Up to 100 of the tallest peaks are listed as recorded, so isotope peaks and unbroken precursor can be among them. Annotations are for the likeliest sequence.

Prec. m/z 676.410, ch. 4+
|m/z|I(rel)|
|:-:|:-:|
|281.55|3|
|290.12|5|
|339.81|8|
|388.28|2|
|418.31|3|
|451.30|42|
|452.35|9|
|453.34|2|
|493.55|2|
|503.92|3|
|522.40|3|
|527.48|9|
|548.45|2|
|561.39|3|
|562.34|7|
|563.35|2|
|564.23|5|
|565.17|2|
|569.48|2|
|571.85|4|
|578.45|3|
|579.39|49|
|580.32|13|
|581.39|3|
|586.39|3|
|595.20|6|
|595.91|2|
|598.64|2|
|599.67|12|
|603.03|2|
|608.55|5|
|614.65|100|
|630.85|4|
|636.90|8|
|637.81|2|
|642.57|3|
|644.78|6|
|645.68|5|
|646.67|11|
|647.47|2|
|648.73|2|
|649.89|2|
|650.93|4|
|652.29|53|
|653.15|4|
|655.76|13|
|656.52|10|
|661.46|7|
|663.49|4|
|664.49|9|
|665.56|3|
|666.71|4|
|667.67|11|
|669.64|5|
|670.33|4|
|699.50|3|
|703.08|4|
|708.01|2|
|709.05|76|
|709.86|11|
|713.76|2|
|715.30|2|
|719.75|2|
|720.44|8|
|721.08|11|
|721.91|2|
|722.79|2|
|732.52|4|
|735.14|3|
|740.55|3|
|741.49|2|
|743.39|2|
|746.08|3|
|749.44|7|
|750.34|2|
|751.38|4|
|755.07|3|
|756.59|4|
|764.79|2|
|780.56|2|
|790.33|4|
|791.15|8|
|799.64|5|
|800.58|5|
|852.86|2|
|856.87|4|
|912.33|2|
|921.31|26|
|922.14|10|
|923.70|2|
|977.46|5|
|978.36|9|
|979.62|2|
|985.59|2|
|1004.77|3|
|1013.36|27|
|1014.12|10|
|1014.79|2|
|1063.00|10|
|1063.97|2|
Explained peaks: 451.30 y(1) +K[TMTpro], 579.39 y(2) +Q, 339.81 y(3) 2+ +V, 749.44 y(4) +A, 599.67 b(5) 2+, 921.31 b(11) 2+, 1013.36 b(13) 2+ +LA, 1063.00 b(14) 2+ +V, 452.35 y(1) isotope, 580.32 y(2) isotope, 750.34 y(4) isotope
Candidate sequences:
* [TMTpro]-K[TMTpro]IYLAIESANELAVQK[TMTpro] - 99%
Molecular formula: C105[13C]21H211N23[15N]6O34
Share of listed intensity explained: 26%
Bonds covered: 6 of 15
Precursor neutral mass: 2701.611 Da

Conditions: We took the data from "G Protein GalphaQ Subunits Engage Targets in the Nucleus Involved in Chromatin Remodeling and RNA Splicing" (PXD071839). The analysed material came from Homo sapiens. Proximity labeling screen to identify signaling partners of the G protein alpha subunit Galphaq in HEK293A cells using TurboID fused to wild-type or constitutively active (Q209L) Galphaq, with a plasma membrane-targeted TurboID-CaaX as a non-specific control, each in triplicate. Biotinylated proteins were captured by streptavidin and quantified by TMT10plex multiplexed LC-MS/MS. Conditions of this sample: strain: HEK293A; material: cells; extract: streptavidin pulldown of biotinylated proteins; multiplexed conditions: Galphaq(Q209L)-TurboID, Galphaq(wild type)-TurboID, TurboID-CaaX control. Peptides were generated by digestion with trypsin. MS2 spectra: CID, acquired on Orbitrap Fusion. MS2 resolution: low (0.5 m/z tolerance).